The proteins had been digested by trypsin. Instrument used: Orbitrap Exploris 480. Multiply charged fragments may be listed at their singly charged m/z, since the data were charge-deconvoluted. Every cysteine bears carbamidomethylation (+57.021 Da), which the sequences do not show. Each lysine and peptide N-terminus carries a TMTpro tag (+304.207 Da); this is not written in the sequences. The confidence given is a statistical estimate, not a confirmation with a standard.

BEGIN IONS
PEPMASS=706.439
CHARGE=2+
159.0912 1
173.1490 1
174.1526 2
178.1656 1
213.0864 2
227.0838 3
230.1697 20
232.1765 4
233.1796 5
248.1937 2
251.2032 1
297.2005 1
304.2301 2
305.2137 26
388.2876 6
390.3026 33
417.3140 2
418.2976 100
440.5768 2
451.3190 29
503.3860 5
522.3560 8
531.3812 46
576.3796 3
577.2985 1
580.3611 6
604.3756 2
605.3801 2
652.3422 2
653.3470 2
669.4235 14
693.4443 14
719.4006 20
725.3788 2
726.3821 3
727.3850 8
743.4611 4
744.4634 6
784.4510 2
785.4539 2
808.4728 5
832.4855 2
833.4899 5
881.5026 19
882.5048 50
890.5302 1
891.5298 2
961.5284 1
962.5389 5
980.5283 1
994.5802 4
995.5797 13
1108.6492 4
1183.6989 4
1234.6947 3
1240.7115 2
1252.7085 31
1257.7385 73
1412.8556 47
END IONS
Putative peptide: IIPDFAK
Confidence in the match: probable, 90%
PTMs: only the fixed ones | Chemical formula: C55[13C]14H112N10[15N]4O16 | Calculated monoisotopic mass: 1410.8732 Da | Explained intensity: 44% | Bond coverage: 6 of 6 | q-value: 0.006 | Source protein: Apolipoprotein B-100 (Apob, Q7TMA5) | Order not shown by the fragments: none
Fragment annotation: cleaved tag at 305.2137, a1 at 390.3026, b1 at 418.2976, y1 at 451.3190, a2 at 503.3860, y2 at 522.3560, b2 at 531.3812, y3 at 669.4235, b4 at 743.4611, y4 at 784.4510, y4 13C at 785.4539, y5 at 881.5026, b5 at 890.5302, y6 at 994.5802